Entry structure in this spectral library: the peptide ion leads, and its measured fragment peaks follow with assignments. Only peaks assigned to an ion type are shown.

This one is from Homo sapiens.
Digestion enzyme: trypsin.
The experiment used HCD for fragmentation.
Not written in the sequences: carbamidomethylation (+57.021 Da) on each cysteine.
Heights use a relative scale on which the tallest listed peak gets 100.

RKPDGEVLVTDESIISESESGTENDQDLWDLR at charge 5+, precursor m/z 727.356
159.093: 13 <imm(W)>; 175.120: 24 <y1>; 189.088: 13 <int TD-CO>; 199.073: 18 <int TD-H2O>; 201.125: 12 <int VT>
217.083: 38 <int TD>; 286.106: 11 <int SES-H2O>; 288.205: 94 <y2>; 304.115: 11 <int SES>; 346.126: 10 <int TDE>
391.713: 14 <b7²⁺>; 403.232: 61 <y3>; 433.159: 11 <int TDES>; 448.256: 25 <b8²⁺>; 497.287: 11 <b4>
497.791: 25 <b9²⁺>; 548.315: 15 <b10²⁺>; 589.313: 82 <y4>; 605.829: 34 <b11²⁺>; 670.350: 30 <b12²⁺>
702.398: 48 <y5>; 704.861: 100 <b13-H2O²⁺>; 713.867: 72 <b13²⁺>; 761.404: 33 <b14-H2O²⁺>; 761.906: 34 <b14-H2O²⁺+i>
770.409: 44 <b14²⁺>; 782.420: 16 <b7>; 817.426: 58 <y6>; 826.954: 15 <b15²⁺>; 827.454: 17 <b15²⁺+i>
895.506: 22 <b8>; 928.462: 13 <y7-NH3>; 945.485: 26 <y7>; 994.579: 21 <b9>; 1060.512: 22 <y8>
1174.559: 23 <y9>; 1303.597: 12 <y10>; 1548.705: 12 <y13>
Confidence in the match: confident, 99%

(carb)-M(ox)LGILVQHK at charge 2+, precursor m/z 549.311
84.081: 15 <imm(K-NH3)>; 86.097: 82 <imm(L/I)>; 101.071: 7 <imm(Q)>; 110.072: 24 <imm(H)>; 129.102: 20 <y1-H2O>
130.087: 7 <y1-NH3>; 147.113: 9 <y1>; 163.053: 18 <a1>; 191.048: 100 <b1>; 266.161: 24 <y2-H2O>
284.171: 37 <y2>; 284.196: 10 <int LGI>; 304.132: 16 <b2>; 361.154: 18 <b3>; 383.265: 5 <int GILV>
394.219: 9 <y3-H2O>; 395.207: 8 <y3-NH3>; 412.231: 9 <y3>; 511.297: 27 <y4>; 624.386: 39 <y5>
737.463: 9 <y6>; 794.486: 15 <y7>; 907.566: 9 <y8>
Confidence in the match: confident, 99%

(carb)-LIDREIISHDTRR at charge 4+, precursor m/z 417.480
129.102: 34 <a1>; 157.097: 10 <b1>; 175.119: 33 <y1>; 216.637: 76 <y3²⁺>; 274.151: 7 <y4²⁺>
334.167: 8 <y5-NH3²⁺>; 342.679: 10 <y5²⁺>; 377.683: 5 <y6-NH3²⁺>; 386.196: 29 <y6²⁺>; 415.240: 5 <y3-NH3>
428.237: 23 <y10³⁺>; 432.268: 6 <y3>; 442.737: 21 <y7²⁺>; 466.578: 51 <y11³⁺>; 498.270: 9 <b12³⁺>
499.281: 6 <y8²⁺>; 504.273: 100 <y12³⁺>; 514.262: 9 <int IDRE>; 530.267: 9 <y4-NH3>; 547.295: 7 <y4>
563.803: 9 <y9²⁺>; 653.323: 7 <b5-NH3>; 668.851: 8 <b11²⁺>; 690.853: 9 <y11-NH3²⁺>; 754.360: 5 <y6-NH3>
Confidence in the match: confident, 99%